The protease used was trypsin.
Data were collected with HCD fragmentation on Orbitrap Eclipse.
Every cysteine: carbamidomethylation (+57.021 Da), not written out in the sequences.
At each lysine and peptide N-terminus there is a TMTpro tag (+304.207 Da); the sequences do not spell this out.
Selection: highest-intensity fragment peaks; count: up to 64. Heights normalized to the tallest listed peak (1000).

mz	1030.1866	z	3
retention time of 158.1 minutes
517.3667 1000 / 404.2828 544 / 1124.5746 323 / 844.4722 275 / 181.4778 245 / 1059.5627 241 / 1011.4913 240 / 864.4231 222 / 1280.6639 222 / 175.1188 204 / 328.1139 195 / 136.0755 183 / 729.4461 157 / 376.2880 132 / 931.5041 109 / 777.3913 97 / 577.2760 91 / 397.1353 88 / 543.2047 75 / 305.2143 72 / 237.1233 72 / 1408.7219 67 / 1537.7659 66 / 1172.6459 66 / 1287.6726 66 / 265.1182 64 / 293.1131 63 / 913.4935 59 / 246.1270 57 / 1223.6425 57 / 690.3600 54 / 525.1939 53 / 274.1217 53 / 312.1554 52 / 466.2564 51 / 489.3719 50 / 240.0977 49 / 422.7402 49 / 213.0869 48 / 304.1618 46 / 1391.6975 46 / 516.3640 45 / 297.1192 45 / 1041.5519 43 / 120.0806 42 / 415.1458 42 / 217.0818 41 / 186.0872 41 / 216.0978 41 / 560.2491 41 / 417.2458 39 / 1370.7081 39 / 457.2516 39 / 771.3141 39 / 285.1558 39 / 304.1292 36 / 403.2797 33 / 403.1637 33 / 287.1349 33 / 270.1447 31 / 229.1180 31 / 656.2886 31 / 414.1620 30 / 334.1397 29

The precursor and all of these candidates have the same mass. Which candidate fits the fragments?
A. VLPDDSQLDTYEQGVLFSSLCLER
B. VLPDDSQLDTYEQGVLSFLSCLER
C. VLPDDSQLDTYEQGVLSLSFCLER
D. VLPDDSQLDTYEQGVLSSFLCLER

Option A. Totals of matched b and y ions: 21 for A, 19 for B, 18 for C and 19 for D.

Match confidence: secure
Peak annotations: F immonium = 120.0806 | Y immonium = 136.0755 | y1 = 175.1188 | internal-QG = 186.0872 | internal-PD = 213.0869 | internal-SQ = 216.0978 | internal-DT = 217.0818 | internal-LD = 229.1180 | internal-TY-CO = 237.1233 | internal-LC-CO = 246.1270 | internal-TY = 265.1182 | internal-LC = 274.1217 | internal-QGV = 285.1558 | y2-NH3 = 287.1349 | internal-YE = 293.1131 | y2 = 304.1618 | intact tag = 305.2143 | internal-PDD = 328.1139 | a1 = 376.2880 | internal-CLE = 403.1637 | b1 = 404.2828 | internal-PDDS = 415.1458 | y3 = 417.2458 | a2 = 489.3719 | b2 = 517.3667 | internal-PDDSQ = 543.2047 | y4-NH3 = 560.2491 | y4 = 577.2760 | internal-PDDSQL = 656.2886 | y5 = 690.3600 | b4 = 729.4461 | y6 = 777.3913 | b5 = 844.4722 | y7 = 864.4231 | b6-H2O = 913.4935 | b6 = 931.5041 | y8 = 1011.4913 | b7-H2O = 1041.5519 | b7 = 1059.5627 | y9 = 1124.5746 | b8 = 1172.6459 | y10 = 1223.6425 | y11 = 1280.6639 | b9 = 1287.6726 | b10-H2O = 1370.7081 | y12-NH3 = 1391.6975 | y12 = 1408.7219 | y13 = 1537.7659